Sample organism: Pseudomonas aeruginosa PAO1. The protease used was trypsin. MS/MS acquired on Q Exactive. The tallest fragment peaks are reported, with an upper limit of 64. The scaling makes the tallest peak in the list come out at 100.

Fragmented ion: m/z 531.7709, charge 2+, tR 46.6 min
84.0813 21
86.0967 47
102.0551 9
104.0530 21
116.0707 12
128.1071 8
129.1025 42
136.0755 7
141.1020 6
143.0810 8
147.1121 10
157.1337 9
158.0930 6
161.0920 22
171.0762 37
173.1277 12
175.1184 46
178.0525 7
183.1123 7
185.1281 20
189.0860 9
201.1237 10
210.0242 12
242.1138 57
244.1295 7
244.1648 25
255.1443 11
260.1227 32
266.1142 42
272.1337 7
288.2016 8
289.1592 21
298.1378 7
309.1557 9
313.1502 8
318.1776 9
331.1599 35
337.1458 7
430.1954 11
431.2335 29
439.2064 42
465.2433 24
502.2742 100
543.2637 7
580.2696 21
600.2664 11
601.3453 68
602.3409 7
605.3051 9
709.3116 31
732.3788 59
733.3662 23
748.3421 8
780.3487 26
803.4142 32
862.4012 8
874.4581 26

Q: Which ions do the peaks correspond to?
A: 104.0530: Imm-M, 143.0810: int AA, 158.0930: y1-NH3, 161.0920: a2, 171.0762: b2-H2O, 175.1184: y1, 189.0860: b2, 242.1138: b3-H2O, 244.1295: int TAA, 260.1227: b3, 272.1337: y2-NH3, 289.1592: y2, 313.1502: b4-H2O, 331.1599: b4, 431.2335: y4, 502.2742: y5, 543.2637: b6-H2O, 601.3453: y6, 732.3788: y7, 803.4142: y8, 874.4581: y9

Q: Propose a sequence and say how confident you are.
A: STAAMVAAANR - 99%

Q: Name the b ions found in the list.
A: b2, b3 and b4.

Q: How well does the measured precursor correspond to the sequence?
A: The mass error is -1.4 ppm, as the calculated m/z is 531.7717.

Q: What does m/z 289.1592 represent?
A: The peak at m/z 289.1592 is the ion y2, which here means the last 2 residues (NR), charge 1+.

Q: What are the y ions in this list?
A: y1, y2, y4, y5, y6, y7, y8 and y9.